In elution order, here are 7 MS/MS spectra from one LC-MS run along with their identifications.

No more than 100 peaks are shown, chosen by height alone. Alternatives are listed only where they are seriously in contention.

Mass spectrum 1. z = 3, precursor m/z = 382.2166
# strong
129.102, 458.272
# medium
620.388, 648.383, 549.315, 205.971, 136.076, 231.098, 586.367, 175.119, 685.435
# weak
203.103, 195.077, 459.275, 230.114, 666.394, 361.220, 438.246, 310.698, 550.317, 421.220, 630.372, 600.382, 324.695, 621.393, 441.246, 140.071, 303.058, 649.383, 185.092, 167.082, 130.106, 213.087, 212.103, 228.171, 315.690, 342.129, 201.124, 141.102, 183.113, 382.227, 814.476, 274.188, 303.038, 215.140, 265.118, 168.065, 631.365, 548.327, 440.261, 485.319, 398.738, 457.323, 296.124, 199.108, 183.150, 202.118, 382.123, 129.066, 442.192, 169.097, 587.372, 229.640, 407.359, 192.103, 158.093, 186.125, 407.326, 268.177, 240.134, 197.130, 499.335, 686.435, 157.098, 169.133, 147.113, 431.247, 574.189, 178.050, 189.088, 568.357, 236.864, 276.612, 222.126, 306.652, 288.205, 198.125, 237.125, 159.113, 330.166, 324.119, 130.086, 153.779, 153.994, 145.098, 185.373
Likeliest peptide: TQTEVKPSVR
Confidence in the match: 0.99
Molecular formula: C48H85N15O17 | Explained intensity: 29% | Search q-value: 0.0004 | Protein match: Endothelial lipase (LIPG, Q9Y5X9) | Protein positions: 41-50
Peak annotations: 458.272 is y4; 586.367 is y5; 175.119 is y1; 685.435 is y6; 459.275 is y4 isotope; 230.114 is b2; 361.220 is y3; 441.246 is y4-NH3; 213.087 is b2-NH3; 212.103 is b2-H2O; 814.476 is y7; 274.188 is y2; 440.261 is y4-H2O; 398.738 is y7-H2O++; 202.118 is a2; 442.192 is b4-H2O; 587.372 is y5 isotope; 229.640 is y4++; 158.093 is y1-NH3; 686.435 is y6 isotope; 568.357 is y5-H2O; 330.166 is internal TEV

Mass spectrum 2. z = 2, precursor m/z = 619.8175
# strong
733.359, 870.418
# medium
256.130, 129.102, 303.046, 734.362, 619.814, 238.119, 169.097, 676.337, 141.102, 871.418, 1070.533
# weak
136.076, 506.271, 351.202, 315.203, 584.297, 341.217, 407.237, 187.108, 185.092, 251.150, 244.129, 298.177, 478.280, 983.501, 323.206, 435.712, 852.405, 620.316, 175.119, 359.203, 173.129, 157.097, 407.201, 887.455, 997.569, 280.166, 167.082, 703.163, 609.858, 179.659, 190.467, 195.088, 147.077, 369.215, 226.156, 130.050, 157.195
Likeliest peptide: APSIHGGSGGRGVS
Confidence in the match: 0.90
Molecular formula: C50H83N19O18 | Explained intensity: 79% | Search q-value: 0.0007 | Protein match: Keratin, type I cytoskeletal 19 (KRT19, P08727) | Protein positions: 33-46
Peak annotations: 733.359 is y9; 870.418 is y10; 256.130 is b3; 129.102 is internal GV-CO; 734.362 is y9 isotope; 619.814 is precursor++; 238.119 is b3-H2O; 169.097 is b2; 676.337 is y8; 141.102 is a2; 871.418 is y10 isotope; 1070.533 is y12; 506.271 is b5; 351.202 is b4-H2O; 584.297 is y13++; 341.217 is a4; 187.108 is y2-H2O; 185.092 is internal PS; 251.150 is internal IH; 244.129 is y3-H2O; 298.177 is internal PSI; 478.280 is a5; 983.501 is y11; 435.712 is y10++; 852.405 is y10-H2O; 620.316 is precursor++ isotope; 157.097 is internal GV; 280.166 is internal PSI-H2O; 167.082 is internal PS-H2O; 195.088 is internal HG; 369.215 is b4

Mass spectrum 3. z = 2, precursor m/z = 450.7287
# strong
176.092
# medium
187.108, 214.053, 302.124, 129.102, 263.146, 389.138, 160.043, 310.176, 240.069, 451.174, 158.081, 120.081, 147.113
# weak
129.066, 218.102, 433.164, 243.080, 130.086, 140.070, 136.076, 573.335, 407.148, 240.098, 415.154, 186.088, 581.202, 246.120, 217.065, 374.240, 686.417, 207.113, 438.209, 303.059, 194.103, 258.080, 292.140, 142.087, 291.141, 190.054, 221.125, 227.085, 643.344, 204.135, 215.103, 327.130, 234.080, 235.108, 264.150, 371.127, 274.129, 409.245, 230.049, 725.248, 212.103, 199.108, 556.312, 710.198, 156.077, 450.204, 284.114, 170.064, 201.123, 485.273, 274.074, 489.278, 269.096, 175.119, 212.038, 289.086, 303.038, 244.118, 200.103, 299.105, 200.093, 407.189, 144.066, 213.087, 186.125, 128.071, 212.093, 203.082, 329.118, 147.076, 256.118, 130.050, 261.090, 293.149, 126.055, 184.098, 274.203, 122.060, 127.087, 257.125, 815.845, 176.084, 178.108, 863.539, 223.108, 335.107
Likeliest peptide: EQSFVYK
Confidence in the match: 0.90
Molecular formula: C42H61N9O13 | Explained intensity: 16% | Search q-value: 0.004 | Protein match: Beta-1,3-galactosyltransferase 5 (B3GALT5, Q9Y2C3) | Protein positions: 33-39
Peak annotations: 129.102 is y1-H2O; 310.176 is y2; 120.081 is imm(F); 147.113 is y1; 130.086 is y1-NH3; 136.076 is imm(Y); 240.098 is b2-H2O; 643.344 is y5; 327.130 is b3-H2O; 409.245 is y3; 556.312 is y4; 293.149 is y2-NH3

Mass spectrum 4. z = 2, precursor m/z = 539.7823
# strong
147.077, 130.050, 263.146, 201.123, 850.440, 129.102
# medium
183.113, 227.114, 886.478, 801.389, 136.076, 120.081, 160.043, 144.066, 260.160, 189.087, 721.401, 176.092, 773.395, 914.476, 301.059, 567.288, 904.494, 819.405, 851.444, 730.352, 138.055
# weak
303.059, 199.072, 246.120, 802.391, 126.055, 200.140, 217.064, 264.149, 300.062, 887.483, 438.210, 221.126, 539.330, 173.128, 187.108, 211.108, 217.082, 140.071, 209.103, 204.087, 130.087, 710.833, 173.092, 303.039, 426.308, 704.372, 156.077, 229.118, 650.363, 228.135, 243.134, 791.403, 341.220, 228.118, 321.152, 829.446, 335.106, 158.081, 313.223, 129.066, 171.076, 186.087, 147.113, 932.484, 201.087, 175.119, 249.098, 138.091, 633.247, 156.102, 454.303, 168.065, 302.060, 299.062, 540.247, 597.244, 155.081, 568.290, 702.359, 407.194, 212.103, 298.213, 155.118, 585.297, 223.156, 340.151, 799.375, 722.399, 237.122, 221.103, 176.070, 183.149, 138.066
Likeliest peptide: EVEARYALQ
Confidence in the match: 0.99
Molecular formula: C47H75N13O16 | Explained intensity: 41% | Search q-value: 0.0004 | Protein match: Keratin, type I cytoskeletal 18 (KRT18, P05783) | Protein positions: 326-334
Peak annotations: 147.077 is y1; 130.050 is y1-NH3; 201.123 is a2; 850.440 is y7; 801.389 is b7-H2O; 136.076 is imm(Y); 260.160 is y2; 721.401 is y6; 914.476 is b8-H2O; 567.288 is b5-H2O; 904.494 is a8; 819.405 is b7; 851.444 is y7 isotope; 730.352 is b6-H2O; 802.391 is b7-H2O isotope; 211.108 is b2-H2O; 704.372 is y6-NH3; 229.118 is b2; 650.363 is y5; 243.134 is y2-NH3; 791.403 is a7; 129.066 is y1-H2O; 932.484 is b8; 568.290 is b5-H2O isotope; 585.297 is b5; 340.151 is b3-H2O; 722.399 is y6 isotope

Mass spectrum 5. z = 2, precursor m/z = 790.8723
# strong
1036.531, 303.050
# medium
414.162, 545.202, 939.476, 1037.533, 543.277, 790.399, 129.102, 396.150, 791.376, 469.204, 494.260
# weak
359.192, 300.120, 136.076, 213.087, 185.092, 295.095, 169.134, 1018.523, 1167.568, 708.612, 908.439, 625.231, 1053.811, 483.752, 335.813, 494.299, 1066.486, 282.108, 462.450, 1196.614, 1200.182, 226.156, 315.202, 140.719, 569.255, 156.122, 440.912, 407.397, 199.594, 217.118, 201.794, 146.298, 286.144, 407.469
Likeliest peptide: DPSNMPPGIEPSPDK
Confidence in the match: 0.99
Molecular formula: C67H105N17O25S | Explained intensity: 54% | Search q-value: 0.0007 | Protein match: Catalase (CAT, P00432) | Protein positions: 335-349
Peak annotations: 1036.531 is y10; 414.162 is b4; 545.202 is b5; 939.476 is y9; 1037.533 is y10 isotope; 543.277 is y5; 129.102 is y1-H2O; 396.150 is b4-H2O; 494.260 is internal PPGIE; 359.192 is y3; 300.120 is b3; 213.087 is b2; 185.092 is a2; 1018.523 is y10-H2O; 1167.568 is y11; 625.231 is b6-NH3; 282.108 is b3-H2O

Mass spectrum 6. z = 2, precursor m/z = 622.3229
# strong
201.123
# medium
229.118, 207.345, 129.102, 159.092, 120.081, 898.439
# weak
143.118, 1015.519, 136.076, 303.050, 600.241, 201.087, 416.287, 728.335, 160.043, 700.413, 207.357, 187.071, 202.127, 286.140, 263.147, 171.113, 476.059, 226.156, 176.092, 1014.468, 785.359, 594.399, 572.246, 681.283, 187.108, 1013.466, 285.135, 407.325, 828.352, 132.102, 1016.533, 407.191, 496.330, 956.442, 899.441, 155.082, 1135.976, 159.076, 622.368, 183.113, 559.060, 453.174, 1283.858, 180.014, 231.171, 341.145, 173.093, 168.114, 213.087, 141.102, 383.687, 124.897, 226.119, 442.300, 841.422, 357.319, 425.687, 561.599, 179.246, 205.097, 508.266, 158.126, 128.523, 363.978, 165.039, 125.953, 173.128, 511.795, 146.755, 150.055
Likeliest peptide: DLGEEHFKGLV
Confidence in the match: 0.99
Molecular formula: C56H86N14O18 | Explained intensity: 38% | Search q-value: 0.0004 | Protein match: Albumin (ALB, P02769) | Protein positions: 37-47
Peak annotations: 201.123 is a2; 229.118 is b2; 120.081 is imm(F); 1015.519 is y9; 416.287 is y4; 700.413 is y6; 202.127 is a2 isotope; 286.140 is b3; 1014.468 is b9 isotope; 681.283 is b6; 1013.466 is b9; 828.352 is b7; 956.442 is b8; 453.174 is internal GEEH; 231.171 is y2; 341.145 is b6++; 508.266 is y9++

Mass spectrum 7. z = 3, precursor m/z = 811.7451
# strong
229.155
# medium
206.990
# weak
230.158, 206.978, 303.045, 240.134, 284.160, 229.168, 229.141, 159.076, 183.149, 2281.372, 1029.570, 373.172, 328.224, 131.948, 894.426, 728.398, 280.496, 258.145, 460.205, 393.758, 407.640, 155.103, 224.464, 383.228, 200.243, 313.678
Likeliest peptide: ASVDSGSSEEQGGSSRALVSTLVPL
Confidence in the match: 0.90
Molecular formula: C100H169N29O41 | Explained intensity: 69% | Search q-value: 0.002 | Protein match: Polymeric immunoglobulin receptor (PIGR, P01833) | Protein positions: 623-647
Peak annotations: 229.155 is y2; 230.158 is y2 isotope; 240.134 is b3-H2O; 159.076 is b2; 373.172 is b4; 328.224 is y3; 258.145 is b3; 460.205 is b5

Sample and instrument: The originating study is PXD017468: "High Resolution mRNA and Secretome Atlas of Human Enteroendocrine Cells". Sample source (organism): Homo sapiens. Conditioned medium collected 24 h after 10 µM forskolin stimulation; 10 kDa filtrate peptides desalted by C18 and SCX STAGE tips; nano-LC on Poroshell C18 (95 min gradient), Orbitrap HF-X, data-dependent top-15 HCD. Sample conditions: material: organoid conditioned medium; treatment: forskolin; dose: 10 µM; time: 24 h secretion after 5 days differentiation; extract: 10 kDa filtrate, endogenous peptides. The protease used was trypsin. Dissociation method: HCD.